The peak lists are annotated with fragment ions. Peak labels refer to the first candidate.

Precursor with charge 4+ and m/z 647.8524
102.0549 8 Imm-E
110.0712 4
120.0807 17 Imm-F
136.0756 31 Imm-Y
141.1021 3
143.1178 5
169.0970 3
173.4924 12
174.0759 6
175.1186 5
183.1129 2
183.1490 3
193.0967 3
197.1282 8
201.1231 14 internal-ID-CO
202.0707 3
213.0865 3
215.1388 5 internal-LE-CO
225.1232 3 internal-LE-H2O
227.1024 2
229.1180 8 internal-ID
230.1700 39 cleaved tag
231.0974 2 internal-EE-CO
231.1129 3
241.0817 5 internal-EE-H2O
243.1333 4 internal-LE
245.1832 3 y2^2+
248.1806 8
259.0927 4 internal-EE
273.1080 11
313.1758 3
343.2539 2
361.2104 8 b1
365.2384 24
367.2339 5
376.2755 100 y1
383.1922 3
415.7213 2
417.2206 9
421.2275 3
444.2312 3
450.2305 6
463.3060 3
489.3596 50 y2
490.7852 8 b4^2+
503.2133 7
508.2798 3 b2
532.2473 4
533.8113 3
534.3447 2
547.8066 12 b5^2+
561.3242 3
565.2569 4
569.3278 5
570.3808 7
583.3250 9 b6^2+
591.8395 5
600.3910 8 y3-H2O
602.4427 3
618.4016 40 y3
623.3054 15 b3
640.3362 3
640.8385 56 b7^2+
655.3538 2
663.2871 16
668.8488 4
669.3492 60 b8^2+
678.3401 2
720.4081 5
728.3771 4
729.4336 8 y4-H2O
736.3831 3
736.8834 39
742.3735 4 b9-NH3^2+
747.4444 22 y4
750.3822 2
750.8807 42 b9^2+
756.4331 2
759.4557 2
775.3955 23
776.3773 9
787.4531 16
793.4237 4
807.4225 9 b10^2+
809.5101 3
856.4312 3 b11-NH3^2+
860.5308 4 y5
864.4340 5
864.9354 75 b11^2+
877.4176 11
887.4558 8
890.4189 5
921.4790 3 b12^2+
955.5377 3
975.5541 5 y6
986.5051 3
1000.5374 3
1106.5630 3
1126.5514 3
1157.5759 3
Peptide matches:
1) (+229.16)-MFDK(+229.16)NADGYIDLEELK(+229.16) [99%]
Molecular formula: C108[13C]12H189N22[15N]3O35S
Monoisotopic mass: 2587.3812 Da
Precursor error: -0.3 ppm
Backbone bonds with an ion: 15 of 15
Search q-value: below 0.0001
Protein: Troponin C, slow skeletal and cardiac muscles (TNNC1, P63317)
Protein's organism: Sus scrofa
Observed mass: 2587.380 Da

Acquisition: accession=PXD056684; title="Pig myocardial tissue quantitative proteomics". The sample is from Sus scrofa domesticus. Conditions of this sample: strain: Large White; material: myocardial tissue. The protease used was trypsin. Acquired on Orbitrap Fusion with HCD.